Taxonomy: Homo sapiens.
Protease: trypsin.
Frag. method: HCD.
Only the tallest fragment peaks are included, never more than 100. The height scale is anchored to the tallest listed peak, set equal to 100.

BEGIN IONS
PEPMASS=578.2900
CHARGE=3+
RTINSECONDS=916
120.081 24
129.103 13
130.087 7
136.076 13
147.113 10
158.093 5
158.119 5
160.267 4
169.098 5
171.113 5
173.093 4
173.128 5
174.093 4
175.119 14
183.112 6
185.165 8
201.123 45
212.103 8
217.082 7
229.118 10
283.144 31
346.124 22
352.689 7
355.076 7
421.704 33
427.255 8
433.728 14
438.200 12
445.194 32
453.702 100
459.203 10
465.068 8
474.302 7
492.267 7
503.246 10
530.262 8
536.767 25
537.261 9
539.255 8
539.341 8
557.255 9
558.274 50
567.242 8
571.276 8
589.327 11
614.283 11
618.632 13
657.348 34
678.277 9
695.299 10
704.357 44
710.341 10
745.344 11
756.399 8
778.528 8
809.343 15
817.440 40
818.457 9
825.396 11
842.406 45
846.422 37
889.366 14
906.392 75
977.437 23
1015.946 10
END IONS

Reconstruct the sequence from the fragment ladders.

Precursor m/z 578.2900, charge 3+, neutral mass 1731.848 Da.

y ions: C-terminus first, starting mass water plus a proton (19.018):
y1 147.113: +128.095 = K
y? 438.200: +291.087 = perhaps C(+57.02) + M (order unknown)
y? 567.242: +129.042 = E
y? 695.299: +128.057 = Q
y? 809.343: +114.044 = N
y? 906.392: +97.049 = P
y? 977.437: +71.045 = A
Beyond the last y ion, up to the whole peptide (MH+): 755.42 = an open gap

We read the b series from the N-terminus, starting from a proton (1.007):
b2 201.123: +200.116 = perhaps L/I + S, or T + V (order unknown)
b4 459.203: +258.080 = perhaps E + E
b5 558.274: +99.071 = V
b6 657.348: +99.074 = V

Between the cleavages of b 657.348 and y 977.437, by the precursor mass: 99.08 = V

So far the sequence reads <200.116><258.080>VVVAPNQE<291.087>K, with masses in place of the unread parts.

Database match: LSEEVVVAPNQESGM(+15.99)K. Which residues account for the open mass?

- LS: calculated 200.116, observed 200.116
- EE: calculated 258.085, observed 258.080
- SGM(+15.99): calculated 291.089, observed 291.087
Calculated mass 1731.835 Da; observed 1731.848 Da.

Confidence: fairly high
Peaks accounted for: y1-H2O at 129.10, y1-NH3 at 130.09, y1 at 147.11, internal-AP at 169.10, internal-VA at 171.11, a2 at 173.13, b2-H2O at 183.11, b2 at 201.12, internal-PN at 212.10, internal-SE at 217.08, internal-EV at 229.12, internal-SEE at 346.12, y8-CH4SO++ at 421.70, internal-EVVV at 427.26, y4 at 438.20, y8-NH3++ at 445.19, y8++ at 453.70, b4 at 459.20, y5-CH4SO at 503.25, b5 at 558.27, y5 at 567.24, b6 at 657.35, y6-NH3 at 678.28, y6 at 695.30, y7-CH4SO at 745.34, y7 at 809.34, y8-NH3 at 889.37, y8 at 906.39, y9 at 977.44